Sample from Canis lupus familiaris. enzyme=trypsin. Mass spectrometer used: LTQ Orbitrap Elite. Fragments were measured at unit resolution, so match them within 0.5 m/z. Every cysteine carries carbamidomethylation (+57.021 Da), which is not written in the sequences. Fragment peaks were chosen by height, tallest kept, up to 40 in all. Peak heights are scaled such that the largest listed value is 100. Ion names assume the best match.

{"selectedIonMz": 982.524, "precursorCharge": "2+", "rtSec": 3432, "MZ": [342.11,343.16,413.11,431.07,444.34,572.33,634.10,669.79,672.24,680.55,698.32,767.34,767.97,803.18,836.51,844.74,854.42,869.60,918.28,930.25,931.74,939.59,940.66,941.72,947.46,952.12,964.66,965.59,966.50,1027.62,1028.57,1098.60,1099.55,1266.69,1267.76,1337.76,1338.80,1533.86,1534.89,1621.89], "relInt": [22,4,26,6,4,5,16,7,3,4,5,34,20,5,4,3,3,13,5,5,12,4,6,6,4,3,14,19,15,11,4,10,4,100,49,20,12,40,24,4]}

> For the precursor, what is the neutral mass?
1963.033 Da, calculated as (m/z − 1.00728) × 2.

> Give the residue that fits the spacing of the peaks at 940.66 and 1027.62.
For a gap of 86.96, the match is serine (S), with residue mass 87.03.

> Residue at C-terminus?
Lysine, K.

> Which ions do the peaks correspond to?
444.34 → y4
572.33 → y5
869.60 → y8
940.66 → y9
1027.62 → y10
1098.60 → y11
1266.69 → y13
634.10 → y13^2+
1337.76 → y14
1533.86 → y16
803.18 → y17^2+
918.28 → y19^2+
431.07 → b4
698.32 → b7
1621.89 → b17
342.11 → b3-H2O
413.11 → b4-H2O
767.34 → y16^2+ or a8
1028.57 → y10 M+1
1099.55 → y11 M+1
1267.76 → y13 M+1
1338.80 → y14 M+1
1534.89 → y16 M+1

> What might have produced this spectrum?
[+42.0106]-SETAPVAPAASAPAEKTPVK
Assignment confidence: firm
Not ruled out: none